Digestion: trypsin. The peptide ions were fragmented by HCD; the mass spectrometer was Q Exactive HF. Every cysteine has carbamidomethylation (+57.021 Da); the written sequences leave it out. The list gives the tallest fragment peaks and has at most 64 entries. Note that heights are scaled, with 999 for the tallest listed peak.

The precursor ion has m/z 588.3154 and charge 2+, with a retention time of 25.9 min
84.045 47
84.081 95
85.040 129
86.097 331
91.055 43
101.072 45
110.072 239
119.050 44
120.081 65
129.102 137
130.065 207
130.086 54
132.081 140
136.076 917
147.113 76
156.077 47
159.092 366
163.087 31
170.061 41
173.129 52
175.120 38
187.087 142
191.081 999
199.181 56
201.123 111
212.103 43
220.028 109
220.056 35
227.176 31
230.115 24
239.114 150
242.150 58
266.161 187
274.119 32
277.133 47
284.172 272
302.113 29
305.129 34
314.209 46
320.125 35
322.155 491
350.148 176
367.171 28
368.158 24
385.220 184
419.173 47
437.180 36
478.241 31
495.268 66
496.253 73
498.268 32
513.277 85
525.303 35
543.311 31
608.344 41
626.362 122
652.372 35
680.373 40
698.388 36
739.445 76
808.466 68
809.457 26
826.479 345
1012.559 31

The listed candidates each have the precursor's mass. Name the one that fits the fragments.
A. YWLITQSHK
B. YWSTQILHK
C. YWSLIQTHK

YWSLIQTHK, option C.

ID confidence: 99%
Ion assignments: imm Q-NH3 = 84.045, imm K-NH3 = 84.081, imm L/I = 86.097, imm Q = 101.072, imm H = 110.072, y1-H2O = 129.102, y1-NH3 = 130.086, imm Y = 136.076, y1 = 147.113, imm W = 159.092, internal-SL-CO = 173.129, internal-LI-CO = 199.181, internal-SL = 201.123, internal-QT-H2O = 212.103, internal-LI = 227.176, internal-QT = 230.115, internal-TH = 239.114, internal-IQ = 242.150, y2-H2O = 266.161, internal-WS = 274.119, y2 = 284.172, internal-SLI = 314.209, a2 = 322.155, b2 = 350.148, internal-QTH = 367.171, y3 = 385.220, b3-H2O = 419.173, b3 = 437.180, y4-H2O = 495.268, y4-NH3 = 496.253, y8-NH3(2+) = 498.268, y4 = 513.277, y5 = 626.362, y6 = 739.445, y7-H2O = 808.466, y7-NH3 = 809.457, y7 = 826.479, y8 = 1012.559